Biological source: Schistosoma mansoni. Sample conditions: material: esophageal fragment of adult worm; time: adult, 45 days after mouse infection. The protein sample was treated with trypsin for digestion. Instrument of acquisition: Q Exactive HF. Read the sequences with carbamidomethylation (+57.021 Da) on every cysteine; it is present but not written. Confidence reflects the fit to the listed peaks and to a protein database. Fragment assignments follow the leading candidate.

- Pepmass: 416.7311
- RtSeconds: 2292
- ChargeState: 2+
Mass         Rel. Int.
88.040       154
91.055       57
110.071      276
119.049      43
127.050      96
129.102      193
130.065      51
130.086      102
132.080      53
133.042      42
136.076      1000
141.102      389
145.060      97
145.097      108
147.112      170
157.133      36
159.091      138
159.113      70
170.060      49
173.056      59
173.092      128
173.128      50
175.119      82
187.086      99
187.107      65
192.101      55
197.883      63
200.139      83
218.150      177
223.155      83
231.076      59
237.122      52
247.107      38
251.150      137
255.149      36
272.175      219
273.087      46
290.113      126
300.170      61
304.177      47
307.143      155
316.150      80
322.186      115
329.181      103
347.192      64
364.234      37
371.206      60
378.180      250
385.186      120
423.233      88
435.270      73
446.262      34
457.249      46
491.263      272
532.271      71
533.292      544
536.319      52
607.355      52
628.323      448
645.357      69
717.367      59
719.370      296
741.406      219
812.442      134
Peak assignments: 129.102 (y1-H2O) | 130.086 (y1-NH3) | 147.112 (y1) | 159.091 (immonium W) | 200.139 (y2-H2O) | 218.150 (y2) | 272.175 (a2) | 300.170 (b2) | 316.150 (internal SVE) | 329.181 (y3-H2O) | 347.192 (y3) | 446.262 (y4) | 533.292 (y5) | 719.370 (y6)
Suggested sequence: LWSVEAK, probability 99%
Precursor mass error: -1.7 ppm
Matched intensity: 27%
Bonds covered: 6 of 6
Protein match: WD-repeat protein, putative (A0A3Q0KHR2)
Protein positions: 258-264
Likely also present: DGYTALHIACK (3+), giving 173.056 (b2) | 307.143 (y2) | 378.180 (y3) | 491.263 (y4) | 628.323 (y5) | 741.406 (y6) | 812.442 (y7)